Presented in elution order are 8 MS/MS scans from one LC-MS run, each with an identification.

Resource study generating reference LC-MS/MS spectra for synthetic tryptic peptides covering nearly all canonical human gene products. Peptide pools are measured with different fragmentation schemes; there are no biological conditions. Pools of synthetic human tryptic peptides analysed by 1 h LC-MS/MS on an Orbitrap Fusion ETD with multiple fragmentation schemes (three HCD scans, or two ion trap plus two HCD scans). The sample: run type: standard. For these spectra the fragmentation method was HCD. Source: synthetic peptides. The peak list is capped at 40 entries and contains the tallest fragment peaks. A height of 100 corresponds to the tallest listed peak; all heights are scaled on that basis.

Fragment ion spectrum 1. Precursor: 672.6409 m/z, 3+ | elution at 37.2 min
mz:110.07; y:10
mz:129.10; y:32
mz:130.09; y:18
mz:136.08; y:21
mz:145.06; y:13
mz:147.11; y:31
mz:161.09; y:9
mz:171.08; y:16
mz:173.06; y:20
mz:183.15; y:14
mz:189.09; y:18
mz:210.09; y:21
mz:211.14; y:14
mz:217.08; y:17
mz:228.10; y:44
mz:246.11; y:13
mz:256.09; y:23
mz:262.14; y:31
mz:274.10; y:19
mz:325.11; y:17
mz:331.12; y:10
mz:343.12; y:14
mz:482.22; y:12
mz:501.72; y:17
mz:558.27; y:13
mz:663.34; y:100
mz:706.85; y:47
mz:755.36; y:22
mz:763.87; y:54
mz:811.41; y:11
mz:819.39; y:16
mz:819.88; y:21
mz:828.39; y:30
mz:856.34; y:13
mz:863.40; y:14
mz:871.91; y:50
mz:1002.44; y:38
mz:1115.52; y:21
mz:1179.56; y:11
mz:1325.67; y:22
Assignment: DGTSENSPLIGRFC(cam)GYDK 0.99
PTMs: carbamidomethylation on C14; Theoretical neutral mass: 2014.9055 Da; Intensity explained: 85%; Bonds covered: 11 of 17; Neutral mass: 2014.901 Da
Interpreted peaks:
mz:110.07; y:10; id:?
mz:129.10; y:32; id:y1-H2O
mz:130.09; y:18; id:y1-NH3
mz:136.08; y:21; id:Imm-Y
mz:145.06; y:13; id:a2
mz:147.11; y:31; id:y1
mz:161.09; y:9; id:internal TS-CO
mz:171.08; y:16; id:internal TS-H2O
mz:173.06; y:20; id:b2
mz:183.15; y:14; id:internal PL-CO
mz:189.09; y:18; id:internal TS
mz:210.09; y:21; id:?
mz:211.14; y:14; id:internal PL
mz:217.08; y:17; id:internal SE
mz:228.10; y:44; id:?
mz:246.11; y:13; id:a3
mz:256.09; y:23; id:b3-H2O
mz:262.14; y:31; id:y2
mz:274.10; y:19; id:b3
mz:325.11; y:17; id:?
mz:331.12; y:10; id:internal SEN
mz:343.12; y:14; id:b4-H2O
mz:482.22; y:12; id:y4
mz:501.72; y:17; id:y8^2
mz:558.27; y:13; id:y9^2
mz:663.34; y:100; id:y11^2
mz:706.85; y:47; id:y12^2
mz:755.36; y:22; id:y13-NH3^2
mz:763.87; y:54; id:y13^2
mz:811.41; y:11; id:?
mz:819.39; y:16; id:y14-H2O^2
mz:819.88; y:21; id:y14-NH3^2
mz:828.39; y:30; id:y14^2
mz:856.34; y:13; id:?
mz:863.40; y:14; id:?
mz:871.91; y:50; id:y15^2
mz:1002.44; y:38; id:y8
mz:1115.52; y:21; id:y9
mz:1179.56; y:11; id:?
mz:1325.67; y:22; id:y11

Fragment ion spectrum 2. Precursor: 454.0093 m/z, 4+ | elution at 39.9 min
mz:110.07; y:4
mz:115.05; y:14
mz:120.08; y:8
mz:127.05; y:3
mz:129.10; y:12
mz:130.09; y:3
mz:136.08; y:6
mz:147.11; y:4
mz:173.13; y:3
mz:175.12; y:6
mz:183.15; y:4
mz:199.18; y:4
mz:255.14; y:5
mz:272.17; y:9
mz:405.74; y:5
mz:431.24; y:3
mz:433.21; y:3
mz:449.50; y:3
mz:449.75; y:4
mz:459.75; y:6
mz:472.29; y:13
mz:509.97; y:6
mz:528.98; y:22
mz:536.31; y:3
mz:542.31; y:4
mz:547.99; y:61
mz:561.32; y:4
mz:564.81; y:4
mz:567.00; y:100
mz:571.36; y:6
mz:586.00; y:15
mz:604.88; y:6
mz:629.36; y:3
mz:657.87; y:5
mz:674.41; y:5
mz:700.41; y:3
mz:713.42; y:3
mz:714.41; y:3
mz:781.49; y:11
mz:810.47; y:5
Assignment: GGGGGYRSALRPIVSLPR 0.99
PTMs: none; Theoretical neutral mass: 1812.0118 Da; Intensity explained: 75%; Bonds covered: 11 of 17; Neutral mass: 1812.008 Da
Interpreted peaks:
mz:110.07; y:4; id:?
mz:115.05; y:14; id:b2
mz:120.08; y:8; id:?
mz:127.05; y:3; id:?
mz:129.10; y:12; id:?
mz:130.09; y:3; id:?
mz:136.08; y:6; id:Imm-Y
mz:147.11; y:4; id:?
mz:173.13; y:3; id:?
mz:175.12; y:6; id:y1
mz:183.15; y:4; id:?
mz:199.18; y:4; id:?
mz:255.14; y:5; id:y2-NH3
mz:272.17; y:9; id:y2
mz:405.74; y:5; id:?
mz:431.24; y:3; id:?
mz:433.21; y:3; id:?
mz:449.50; y:3; id:precursor-H2O^4
mz:449.75; y:4; id:precursor-NH3^4
mz:459.75; y:6; id:?
mz:472.29; y:13; id:y4
mz:509.97; y:6; id:y13^3
mz:528.98; y:22; id:y14^3
mz:536.31; y:3; id:?
mz:542.31; y:4; id:?
mz:547.99; y:61; id:y15^3
mz:561.32; y:4; id:?
mz:564.81; y:4; id:?
mz:567.00; y:100; id:y16^3
mz:571.36; y:6; id:y5
mz:586.00; y:15; id:y17^3
mz:604.88; y:6; id:y11^2
mz:629.36; y:3; id:?
mz:657.87; y:5; id:?
mz:674.41; y:5; id:y12-NH3^2
mz:700.41; y:3; id:?
mz:713.42; y:3; id:?
mz:714.41; y:3; id:?
mz:781.49; y:11; id:y7
mz:810.47; y:5; id:?

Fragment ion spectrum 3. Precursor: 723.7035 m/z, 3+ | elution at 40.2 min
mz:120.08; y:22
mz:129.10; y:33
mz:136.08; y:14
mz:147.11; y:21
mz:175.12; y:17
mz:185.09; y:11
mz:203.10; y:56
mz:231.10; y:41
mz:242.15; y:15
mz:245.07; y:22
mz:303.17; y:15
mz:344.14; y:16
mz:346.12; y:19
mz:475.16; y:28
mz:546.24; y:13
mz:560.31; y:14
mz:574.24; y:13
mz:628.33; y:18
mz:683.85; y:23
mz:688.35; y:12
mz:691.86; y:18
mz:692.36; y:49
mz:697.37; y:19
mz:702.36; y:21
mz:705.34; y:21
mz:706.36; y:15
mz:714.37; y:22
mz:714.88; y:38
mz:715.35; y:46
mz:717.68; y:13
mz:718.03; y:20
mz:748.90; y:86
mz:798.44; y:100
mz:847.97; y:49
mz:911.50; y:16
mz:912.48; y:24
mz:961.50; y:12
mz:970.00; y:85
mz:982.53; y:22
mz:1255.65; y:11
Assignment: TEDEVVLQC(cam)IATIHKEQR 0.99
PTMs: carbamidomethylation on C9; Theoretical neutral mass: 2168.0896 Da; Intensity explained: 72%; Bonds covered: 13 of 17; Neutral mass: 2168.089 Da
Interpreted peaks:
mz:120.08; y:22; id:?
mz:129.10; y:33; id:?
mz:136.08; y:14; id:?
mz:147.11; y:21; id:?
mz:175.12; y:17; id:y1
mz:185.09; y:11; id:?
mz:203.10; y:56; id:a2
mz:231.10; y:41; id:b2
mz:242.15; y:15; id:internal LQ
mz:245.07; y:22; id:internal ED
mz:303.17; y:15; id:y2
mz:344.14; y:16; id:internal DEV
mz:346.12; y:19; id:b3
mz:475.16; y:28; id:b4
mz:546.24; y:13; id:a5
mz:560.31; y:14; id:y4
mz:574.24; y:13; id:b5
mz:628.33; y:18; id:y10^2
mz:683.85; y:23; id:y11-NH3^2
mz:688.35; y:12; id:?
mz:691.86; y:18; id:?
mz:692.36; y:49; id:y11^2
mz:697.37; y:19; id:y5
mz:702.36; y:21; id:?
mz:705.34; y:21; id:?
mz:706.36; y:15; id:?
mz:714.37; y:22; id:?
mz:714.88; y:38; id:?
mz:715.35; y:46; id:?
mz:717.68; y:13; id:?
mz:718.03; y:20; id:precursor-NH3^3
mz:748.90; y:86; id:y12^2
mz:798.44; y:100; id:y13^2
mz:847.97; y:49; id:y14^2
mz:911.50; y:16; id:y7
mz:912.48; y:24; id:y15^2
mz:961.50; y:12; id:y16-NH3^2
mz:970.00; y:85; id:y16^2
mz:982.53; y:22; id:y8
mz:1255.65; y:11; id:y10

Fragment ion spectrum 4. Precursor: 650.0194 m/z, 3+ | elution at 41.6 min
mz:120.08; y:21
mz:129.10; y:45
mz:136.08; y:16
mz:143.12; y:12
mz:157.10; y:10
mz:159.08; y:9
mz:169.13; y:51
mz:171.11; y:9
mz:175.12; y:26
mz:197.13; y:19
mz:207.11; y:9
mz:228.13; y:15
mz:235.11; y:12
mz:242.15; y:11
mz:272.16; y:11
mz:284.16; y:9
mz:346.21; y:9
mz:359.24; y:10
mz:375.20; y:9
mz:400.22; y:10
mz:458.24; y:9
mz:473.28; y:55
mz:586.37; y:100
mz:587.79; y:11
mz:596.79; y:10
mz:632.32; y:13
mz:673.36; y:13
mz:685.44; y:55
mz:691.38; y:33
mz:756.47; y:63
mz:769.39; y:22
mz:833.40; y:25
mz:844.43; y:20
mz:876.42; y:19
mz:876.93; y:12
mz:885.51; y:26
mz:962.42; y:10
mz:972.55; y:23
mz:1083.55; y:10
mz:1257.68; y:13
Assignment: TGLQKYPSTSEAVLNALR 0.99
PTMs: none; Theoretical neutral mass: 1947.0425 Da; Intensity explained: 63%; Bonds covered: 12 of 17; Neutral mass: 1947.036 Da
Interpreted peaks:
mz:120.08; y:21; id:?
mz:129.10; y:45; id:?
mz:136.08; y:16; id:Imm-Y
mz:143.12; y:12; id:internal GL-CO
mz:157.10; y:10; id:?
mz:159.08; y:9; id:b2
mz:169.13; y:51; id:?
mz:171.11; y:9; id:internal GL
mz:175.12; y:26; id:y1
mz:197.13; y:19; id:?
mz:207.11; y:9; id:?
mz:228.13; y:15; id:internal LN
mz:235.11; y:12; id:?
mz:242.15; y:11; id:internal LQ
mz:272.16; y:11; id:b3
mz:284.16; y:9; id:?
mz:346.21; y:9; id:?
mz:359.24; y:10; id:y3
mz:375.20; y:9; id:?
mz:400.22; y:10; id:b4
mz:458.24; y:9; id:?
mz:473.28; y:55; id:y4
mz:586.37; y:100; id:y5
mz:587.79; y:11; id:b11-H2O^2
mz:596.79; y:10; id:b11^2
mz:632.32; y:13; id:b12^2
mz:673.36; y:13; id:b6-H2O
mz:685.44; y:55; id:y6
mz:691.38; y:33; id:b6
mz:756.47; y:63; id:y7
mz:769.39; y:22; id:?
mz:833.40; y:25; id:?
mz:844.43; y:20; id:?
mz:876.42; y:19; id:?
mz:876.93; y:12; id:?
mz:885.51; y:26; id:y8
mz:962.42; y:10; id:?
mz:972.55; y:23; id:y9
mz:1083.55; y:10; id:?
mz:1257.68; y:13; id:y12

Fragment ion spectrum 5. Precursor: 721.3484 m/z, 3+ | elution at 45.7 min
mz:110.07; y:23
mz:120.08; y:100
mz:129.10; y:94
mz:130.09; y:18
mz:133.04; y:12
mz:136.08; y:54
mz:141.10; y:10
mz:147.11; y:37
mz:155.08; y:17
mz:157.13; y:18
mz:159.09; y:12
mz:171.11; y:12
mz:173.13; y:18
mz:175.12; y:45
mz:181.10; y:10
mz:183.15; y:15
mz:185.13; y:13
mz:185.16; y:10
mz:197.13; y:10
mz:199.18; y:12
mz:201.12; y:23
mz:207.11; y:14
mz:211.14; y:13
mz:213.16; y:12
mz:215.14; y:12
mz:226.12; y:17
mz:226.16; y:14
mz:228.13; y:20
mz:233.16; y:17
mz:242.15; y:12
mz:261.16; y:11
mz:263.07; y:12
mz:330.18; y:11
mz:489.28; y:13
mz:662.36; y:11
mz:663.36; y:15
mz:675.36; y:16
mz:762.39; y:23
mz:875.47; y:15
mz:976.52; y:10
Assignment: KDIFNASSC(cam)YTLSWVNTR 0.90
PTMs: carbamidomethylation on C9; Theoretical neutral mass: 2161.0262 Da; Intensity explained: 38%; Bonds covered: 6 of 17; Neutral mass: 2161.023 Da
Interpreted peaks:
mz:110.07; y:23; id:?
mz:120.08; y:100; id:Imm-F
mz:129.10; y:94; id:?
mz:130.09; y:18; id:?
mz:133.04; y:12; id:Imm-C(cam)
mz:136.08; y:54; id:Imm-Y
mz:141.10; y:10; id:?
mz:147.11; y:37; id:?
mz:155.08; y:17; id:?
mz:157.13; y:18; id:?
mz:159.09; y:12; id:Imm-W
mz:171.11; y:12; id:?
mz:173.13; y:18; id:?
mz:175.12; y:45; id:y1
mz:181.10; y:10; id:?
mz:183.15; y:15; id:?
mz:185.13; y:13; id:?
mz:185.16; y:10; id:?
mz:197.13; y:10; id:?
mz:199.18; y:12; id:?
mz:201.12; y:23; id:?
mz:207.11; y:14; id:?
mz:211.14; y:13; id:?
mz:213.16; y:12; id:?
mz:215.14; y:12; id:?
mz:226.12; y:17; id:b2-H2O
mz:226.16; y:14; id:?
mz:228.13; y:20; id:?
mz:233.16; y:17; id:?
mz:242.15; y:12; id:?
mz:261.16; y:11; id:?
mz:263.07; y:12; id:?
mz:330.18; y:11; id:?
mz:489.28; y:13; id:y4
mz:662.36; y:11; id:?
mz:663.36; y:15; id:?
mz:675.36; y:16; id:y5
mz:762.39; y:23; id:y6
mz:875.47; y:15; id:y7
mz:976.52; y:10; id:y8

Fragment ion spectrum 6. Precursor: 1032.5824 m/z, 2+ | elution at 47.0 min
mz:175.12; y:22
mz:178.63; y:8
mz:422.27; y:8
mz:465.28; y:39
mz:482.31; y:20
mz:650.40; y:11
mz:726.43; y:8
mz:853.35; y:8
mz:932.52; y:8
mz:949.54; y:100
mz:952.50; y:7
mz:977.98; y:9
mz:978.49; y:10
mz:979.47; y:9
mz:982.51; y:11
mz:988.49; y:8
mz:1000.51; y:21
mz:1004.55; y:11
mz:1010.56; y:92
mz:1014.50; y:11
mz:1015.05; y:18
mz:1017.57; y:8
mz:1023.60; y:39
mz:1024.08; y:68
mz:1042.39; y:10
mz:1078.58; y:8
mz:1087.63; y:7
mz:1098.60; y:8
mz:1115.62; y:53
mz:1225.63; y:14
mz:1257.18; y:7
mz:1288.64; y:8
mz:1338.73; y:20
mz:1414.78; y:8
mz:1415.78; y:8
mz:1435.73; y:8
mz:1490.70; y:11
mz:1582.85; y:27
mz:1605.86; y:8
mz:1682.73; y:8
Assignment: LQSLQRLFEPTTPAPPLR 0.90
PTMs: none; Theoretical neutral mass: 2063.1528 Da; Intensity explained: 60%; Bonds covered: 6 of 17; Neutral mass: 2063.150 Da
Interpreted peaks:
mz:175.12; y:22; id:y1
mz:178.63; y:8; id:?
mz:422.27; y:8; id:?
mz:465.28; y:39; id:y4-NH3
mz:482.31; y:20; id:y4
mz:650.40; y:11; id:y6
mz:726.43; y:8; id:b6
mz:853.35; y:8; id:?
mz:932.52; y:8; id:y9-NH3
mz:949.54; y:100; id:y9
mz:952.50; y:7; id:?
mz:977.98; y:9; id:?
mz:978.49; y:10; id:?
mz:979.47; y:9; id:?
mz:982.51; y:11; id:?
mz:988.49; y:8; id:?
mz:1000.51; y:21; id:?
mz:1004.55; y:11; id:?
mz:1010.56; y:92; id:?
mz:1014.50; y:11; id:?
mz:1015.05; y:18; id:?
mz:1017.57; y:8; id:?
mz:1023.60; y:39; id:precursor-H2O^2
mz:1024.08; y:68; id:precursor-NH3^2
mz:1042.39; y:10; id:?
mz:1078.58; y:8; id:y10
mz:1087.63; y:7; id:a9
mz:1098.60; y:8; id:b9-NH3
mz:1115.62; y:53; id:b9
mz:1225.63; y:14; id:?
mz:1257.18; y:7; id:?
mz:1288.64; y:8; id:?
mz:1338.73; y:20; id:y12
mz:1414.78; y:8; id:b12
mz:1415.78; y:8; id:b12 M+1
mz:1435.73; y:8; id:?
mz:1490.70; y:11; id:?
mz:1582.85; y:27; id:b14
mz:1605.86; y:8; id:y14-NH3
mz:1682.73; y:8; id:?

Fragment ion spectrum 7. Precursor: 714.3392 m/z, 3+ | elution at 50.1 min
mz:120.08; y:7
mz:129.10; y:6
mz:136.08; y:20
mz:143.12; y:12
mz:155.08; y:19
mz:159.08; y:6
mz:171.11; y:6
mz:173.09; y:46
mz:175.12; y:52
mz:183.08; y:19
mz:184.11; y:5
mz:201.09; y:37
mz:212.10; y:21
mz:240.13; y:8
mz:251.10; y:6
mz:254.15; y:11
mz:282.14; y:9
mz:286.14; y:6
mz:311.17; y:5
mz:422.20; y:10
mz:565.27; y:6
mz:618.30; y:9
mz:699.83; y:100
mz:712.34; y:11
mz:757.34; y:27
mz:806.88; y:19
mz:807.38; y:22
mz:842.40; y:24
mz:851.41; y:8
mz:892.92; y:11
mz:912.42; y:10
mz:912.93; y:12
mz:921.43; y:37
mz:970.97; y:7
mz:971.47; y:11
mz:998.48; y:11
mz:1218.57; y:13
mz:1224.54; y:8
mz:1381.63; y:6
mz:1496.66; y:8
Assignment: EAVGTAVDYGYFRFFQDR 0.99
PTMs: none; Theoretical neutral mass: 2140.0014 Da; Intensity explained: 85%; Bonds covered: 11 of 17; Neutral mass: 2139.996 Da
Interpreted peaks:
mz:120.08; y:7; id:Imm-F
mz:129.10; y:6; id:?
mz:136.08; y:20; id:Imm-Y
mz:143.12; y:12; id:internal AV-CO
mz:155.08; y:19; id:?
mz:159.08; y:6; id:internal GT
mz:171.11; y:6; id:internal AV
mz:173.09; y:46; id:a2
mz:175.12; y:52; id:y1
mz:183.08; y:19; id:b2-H2O
mz:184.11; y:5; id:?
mz:201.09; y:37; id:b2
mz:212.10; y:21; id:?
mz:240.13; y:8; id:?
mz:251.10; y:6; id:?
mz:254.15; y:11; id:?
mz:282.14; y:9; id:b3-H2O
mz:286.14; y:6; id:internal AVD
mz:311.17; y:5; id:?
mz:422.20; y:10; id:?
mz:565.27; y:6; id:y4
mz:618.30; y:9; id:y9^2
mz:699.83; y:100; id:y10^2
mz:712.34; y:11; id:y5
mz:757.34; y:27; id:y11^2
mz:806.88; y:19; id:y12^2
mz:807.38; y:22; id:y12^2 M+1
mz:842.40; y:24; id:y13^2
mz:851.41; y:8; id:y6-NH3
mz:892.92; y:11; id:y14^2
mz:912.42; y:10; id:y15-H2O^2
mz:912.93; y:12; id:y15-NH3^2
mz:921.43; y:37; id:y15^2
mz:970.97; y:7; id:y16^2
mz:971.47; y:11; id:y16^2 M+1
mz:998.48; y:11; id:y7-NH3
mz:1218.57; y:13; id:y9-NH3
mz:1224.54; y:8; id:?
mz:1381.63; y:6; id:y10-NH3
mz:1496.66; y:8; id:y11-NH3

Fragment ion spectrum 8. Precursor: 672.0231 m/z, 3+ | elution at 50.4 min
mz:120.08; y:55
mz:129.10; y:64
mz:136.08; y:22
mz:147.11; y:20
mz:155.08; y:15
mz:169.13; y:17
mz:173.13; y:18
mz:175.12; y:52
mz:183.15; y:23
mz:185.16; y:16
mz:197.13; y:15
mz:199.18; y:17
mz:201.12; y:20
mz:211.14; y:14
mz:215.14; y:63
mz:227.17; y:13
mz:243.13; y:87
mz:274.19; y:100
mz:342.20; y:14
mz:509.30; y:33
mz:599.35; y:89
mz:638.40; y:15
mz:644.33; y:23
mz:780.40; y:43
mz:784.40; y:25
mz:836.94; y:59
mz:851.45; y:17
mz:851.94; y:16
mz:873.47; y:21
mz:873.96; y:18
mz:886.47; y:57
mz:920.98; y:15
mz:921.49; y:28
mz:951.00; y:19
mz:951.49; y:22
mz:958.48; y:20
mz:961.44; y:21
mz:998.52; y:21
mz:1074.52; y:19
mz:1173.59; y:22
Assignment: LEVLSSVRTEWDPLDVR 0.90
PTMs: none; Theoretical neutral mass: 2013.0531 Da; Intensity explained: 53%; Bonds covered: 7 of 16; Neutral mass: 2013.047 Da
Interpreted peaks:
mz:120.08; y:55; id:?
mz:129.10; y:64; id:?
mz:136.08; y:22; id:?
mz:147.11; y:20; id:?
mz:155.08; y:15; id:?
mz:169.13; y:17; id:?
mz:173.13; y:18; id:internal LS-CO
mz:175.12; y:52; id:y1
mz:183.15; y:23; id:internal PL-CO
mz:185.16; y:16; id:?
mz:197.13; y:15; id:?
mz:199.18; y:17; id:?
mz:201.12; y:20; id:internal LS
mz:211.14; y:14; id:internal PL
mz:215.14; y:63; id:a2
mz:227.17; y:13; id:?
mz:243.13; y:87; id:b2
mz:274.19; y:100; id:y2
mz:342.20; y:14; id:b3
mz:509.30; y:33; id:?
mz:599.35; y:89; id:y5
mz:638.40; y:15; id:?
mz:644.33; y:23; id:?
mz:780.40; y:43; id:y13^2
mz:784.40; y:25; id:?
mz:836.94; y:59; id:y14^2
mz:851.45; y:17; id:?
mz:851.94; y:16; id:?
mz:873.47; y:21; id:?
mz:873.96; y:18; id:?
mz:886.47; y:57; id:y15^2
mz:920.98; y:15; id:?
mz:921.49; y:28; id:?
mz:951.00; y:19; id:y16^2
mz:951.49; y:22; id:?
mz:958.48; y:20; id:?
mz:961.44; y:21; id:?
mz:998.52; y:21; id:?
mz:1074.52; y:19; id:?
mz:1173.59; y:22; id:?